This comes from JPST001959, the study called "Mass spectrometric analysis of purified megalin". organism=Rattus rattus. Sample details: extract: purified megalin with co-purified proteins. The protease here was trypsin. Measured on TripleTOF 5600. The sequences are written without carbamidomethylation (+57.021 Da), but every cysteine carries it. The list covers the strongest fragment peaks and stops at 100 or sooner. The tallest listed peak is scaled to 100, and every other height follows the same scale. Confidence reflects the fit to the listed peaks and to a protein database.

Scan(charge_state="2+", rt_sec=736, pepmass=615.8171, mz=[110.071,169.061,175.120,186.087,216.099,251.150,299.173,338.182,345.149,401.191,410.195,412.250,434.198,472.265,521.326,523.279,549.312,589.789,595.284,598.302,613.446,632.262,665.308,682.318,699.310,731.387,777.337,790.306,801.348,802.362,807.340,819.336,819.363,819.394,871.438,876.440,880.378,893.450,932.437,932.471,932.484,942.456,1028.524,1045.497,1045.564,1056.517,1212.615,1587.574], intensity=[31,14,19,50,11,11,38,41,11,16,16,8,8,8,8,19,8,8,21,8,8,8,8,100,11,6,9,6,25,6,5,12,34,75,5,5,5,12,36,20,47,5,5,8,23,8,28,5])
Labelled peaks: {"y1": 175.120, "y2": 338.182, "y4": 595.284, "y5": 682.318, "y6": 819.363, "y6(2+)": 410.195, "y7": 932.471, "y8(2+)": 523.279, "b2": 186.087, "b3": 299.173, "b4": 412.250, "b5": 549.312, "b8": 893.450, "b9": 1056.517, "y6-H2O": 801.348, "y6-NH3": 802.362, "y6-H2O(2+)": 401.191, "y8-NH3": 1028.524, "b2-NH3": 169.061, "int. SQ": 216.099, "int. LH": 251.150, "imm H": 110.071}
Proposed sequence: GQILHSQEYR
Estimated confidence: 99%
Alternative assignments: none
Modifications: none; Elemental formula: C53H83N17O17; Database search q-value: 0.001; From protein: Dimethylaniline monooxygenase [N-oxide-forming] 4 (Fmo4, Q8K4B7); Location: 168-177; Observed mass: 1229.620 Da